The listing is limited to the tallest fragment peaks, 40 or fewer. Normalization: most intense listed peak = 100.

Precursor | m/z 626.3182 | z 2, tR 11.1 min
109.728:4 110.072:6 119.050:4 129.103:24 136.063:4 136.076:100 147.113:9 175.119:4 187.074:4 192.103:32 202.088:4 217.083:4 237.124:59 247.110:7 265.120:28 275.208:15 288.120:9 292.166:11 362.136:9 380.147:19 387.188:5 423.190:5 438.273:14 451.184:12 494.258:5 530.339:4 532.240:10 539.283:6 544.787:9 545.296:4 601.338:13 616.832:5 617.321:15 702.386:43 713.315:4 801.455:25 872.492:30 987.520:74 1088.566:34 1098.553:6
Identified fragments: {"147.113": "y1 +K", "275.208": "y2 +K", "438.273": "y3 +Y", "601.338": "y4 +Y", "702.386": "y5 +T", "801.455": "y6 +V", "872.492": "y7 +A", "987.520": "y8 +D", "494.258": "y8++", "1088.566": "y9 +T", "544.787": "y9++", "265.120": "b2 +YT", "380.147": "b3 +D", "451.184": "b4 +A", "129.103": "y1-H2O", "247.110": "b2-H2O", "362.136": "b3-H2O", "532.240": "b5-H2O", "237.124": "a2", "423.190": "a4", "187.074": "internal DA", "217.083": "internal TD", "288.120": "internal TDA", "292.166": "internal YK", "387.188": "internal TDAV", "136.076": "Imm-Y"}
Likeliest peptide: YTDAVTYYKK
Posterior probability: 99%
Competing matches: none close
Modifications: none | Molecular formula: C59H86N12O18 | Calculated mass: 1250.6183 Da | Precursor mass error: +2.8 ppm | Matched intensity: 85% | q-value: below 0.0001 | Observed mass: 1250.622 Da | Residues whose order the peaks leave open: none

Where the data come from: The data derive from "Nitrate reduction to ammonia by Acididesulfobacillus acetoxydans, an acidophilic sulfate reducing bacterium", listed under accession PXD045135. Species sampled: Acididesulfobacillus acetoxydans. Recorded for this sample: strain: DSM 29876; material: cells; medium: anoxic basal medium with glycerol and yeast extract; time: mid-exponential phase; treatment: nitrate as electron acceptor (20 mM nitrate). Peptides were generated by digestion with trypsin. Instrument: Orbitrap Exploris 480; fragmentation: HCD.